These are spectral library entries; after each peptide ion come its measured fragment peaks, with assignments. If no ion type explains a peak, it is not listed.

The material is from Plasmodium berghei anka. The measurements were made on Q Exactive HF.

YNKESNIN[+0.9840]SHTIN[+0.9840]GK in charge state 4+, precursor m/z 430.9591
129.102	38	y1-H2O
130.086	7	y1-NH3
136.076	100	Y immonium
147.112	6	y1
204.135	42	y2
319.162	28	y3
335.678	8	y6++
370.191	8	y7-H2O++
379.195	21	y7++
427.702	11	y8-H2O++
436.711	23	y8++
533.295	20	y5
670.364	7	y6
736.326	8	b6
757.400	8	y7
872.418	13	y8
Estimated probability: 99%